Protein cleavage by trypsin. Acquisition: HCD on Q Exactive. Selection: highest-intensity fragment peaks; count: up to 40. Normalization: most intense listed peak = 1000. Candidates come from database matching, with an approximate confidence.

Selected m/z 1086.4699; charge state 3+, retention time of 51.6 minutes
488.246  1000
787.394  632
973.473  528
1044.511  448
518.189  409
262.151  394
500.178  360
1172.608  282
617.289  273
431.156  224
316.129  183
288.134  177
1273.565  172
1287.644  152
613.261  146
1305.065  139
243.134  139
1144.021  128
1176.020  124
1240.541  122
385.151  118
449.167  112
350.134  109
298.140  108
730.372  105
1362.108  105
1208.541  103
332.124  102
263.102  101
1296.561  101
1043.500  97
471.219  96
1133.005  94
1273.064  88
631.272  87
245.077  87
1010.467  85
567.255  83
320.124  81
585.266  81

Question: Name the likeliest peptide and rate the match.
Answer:
1. EGFDSLEESDELEDDM[Oxidation]LDKAWGLEPESR, probability 99%

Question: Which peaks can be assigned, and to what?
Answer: 488.246 -> y4 | 787.394 -> y7 | 973.473 -> y8 | 1044.511 -> y9 | 518.189 -> b5-18 | 262.151 -> y2 | 1172.608 -> y10 | 617.289 -> y5 | 431.156 -> b4-18 | 316.129 -> b3-18 | 1273.565 -> y22-64^2+ isotope | 1287.644 -> y11 | 1305.065 -> y22^2+ | 243.134 -> int LE | 1144.021 -> y20-64^2+ | 1176.020 -> y20^2+ | 1240.541 -> y21^2+ | 449.167 -> b4 | 350.134 -> int FDS | 730.372 -> y6 | 1208.541 -> y21-64^2+ | 332.124 -> int FDS-18 | 263.102 -> int FD | 1296.561 -> y22-17^2+ | 471.219 -> y4-17 | 1273.064 -> y22-64^2+ | 631.272 -> b6-18 | 245.077 -> int DE | 1010.467 -> y17^2+ | 320.124 -> int GFD

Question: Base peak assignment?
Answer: The peak at m/z 488.246 is the ion y4, which here means the last 4 residues (PESR), charge 1+.

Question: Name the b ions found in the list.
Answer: b4.